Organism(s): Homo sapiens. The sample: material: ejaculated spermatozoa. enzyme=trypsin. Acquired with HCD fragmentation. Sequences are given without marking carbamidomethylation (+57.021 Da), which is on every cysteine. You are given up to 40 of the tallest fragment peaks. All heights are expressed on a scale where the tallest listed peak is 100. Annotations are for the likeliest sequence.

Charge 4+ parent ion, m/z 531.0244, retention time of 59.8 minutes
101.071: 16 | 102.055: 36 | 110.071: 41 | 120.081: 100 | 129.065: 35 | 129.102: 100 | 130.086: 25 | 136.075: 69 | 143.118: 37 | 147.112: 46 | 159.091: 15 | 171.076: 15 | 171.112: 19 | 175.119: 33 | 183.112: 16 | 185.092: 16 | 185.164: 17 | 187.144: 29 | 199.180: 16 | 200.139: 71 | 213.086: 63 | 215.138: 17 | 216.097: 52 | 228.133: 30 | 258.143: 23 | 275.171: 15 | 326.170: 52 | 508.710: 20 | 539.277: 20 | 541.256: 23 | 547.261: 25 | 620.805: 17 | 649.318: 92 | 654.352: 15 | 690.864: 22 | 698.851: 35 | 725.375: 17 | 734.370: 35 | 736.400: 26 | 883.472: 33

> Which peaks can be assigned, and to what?
147.11: y1, 275.17: y2, 736.40: y6, 883.47: y7, 539.28: y9++, 620.81: y10++, 649.32: y11++, 698.85: y12++, 734.37: y13++, 216.10: b2, 541.26: b5, 654.35: b6, 725.38: b7, 129.10: y1-H2O, 130.09: y1-NH3, 258.14: y2-NH3, 143.12: int(AV-CO), 171.11: int(AV), 185.09: int(PD-CO), 213.09: int(PD), 228.13: int(AVG), 326.17: int(PDL), 101.07: imm Q, 102.06: imm E, 110.07: imm H, 120.08: imm F, 136.08: imm Y

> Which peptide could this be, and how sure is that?
TNPDLLAVGYGHFGFKEQK
Assignment confidence: near certain, 99%

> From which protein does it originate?
Dynein axonemal intermediate chain 4 (DNAI4, Q5VTH9), residues 496 to 514.

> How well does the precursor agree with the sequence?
-0.3 ppm, based on a calculated m/z of 531.0245.

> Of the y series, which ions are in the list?
y1, y2, y6, y7, y9, y10, y11, y12 and y13.